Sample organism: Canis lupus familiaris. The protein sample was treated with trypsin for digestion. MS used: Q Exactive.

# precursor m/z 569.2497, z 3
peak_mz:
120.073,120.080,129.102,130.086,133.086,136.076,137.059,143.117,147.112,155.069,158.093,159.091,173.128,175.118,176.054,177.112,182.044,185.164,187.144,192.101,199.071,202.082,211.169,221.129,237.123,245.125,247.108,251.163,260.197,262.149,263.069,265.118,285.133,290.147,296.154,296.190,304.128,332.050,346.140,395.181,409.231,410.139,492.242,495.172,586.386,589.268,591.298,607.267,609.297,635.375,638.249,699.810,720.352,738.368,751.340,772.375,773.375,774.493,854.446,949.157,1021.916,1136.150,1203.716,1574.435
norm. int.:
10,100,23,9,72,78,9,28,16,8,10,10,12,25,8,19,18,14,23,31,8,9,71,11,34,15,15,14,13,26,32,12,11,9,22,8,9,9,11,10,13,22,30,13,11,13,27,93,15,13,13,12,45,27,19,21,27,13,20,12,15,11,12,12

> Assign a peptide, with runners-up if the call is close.
* DM(+15.99)FLDSNFLDTESR [firm]

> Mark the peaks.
[(120.080, "imm F"), (158.093, "y(1)-17"), (175.118, "y(1)"), (199.071, "b(2)-64"), (245.125, "y(2)-17"), (262.149, "y(2)"), (263.069, "b(2)"), (346.140, "b(3)-64"), (410.139, "b(3)"), (492.242, "y(4)"), (607.267, "y(5)"), (638.249, "b(5)"), (720.352, "y(6)")]

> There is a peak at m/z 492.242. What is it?
m/z 492.242, ion y(4), the last 4 residues (TESR), charge 1+.

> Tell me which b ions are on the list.
b2, b3 and b5.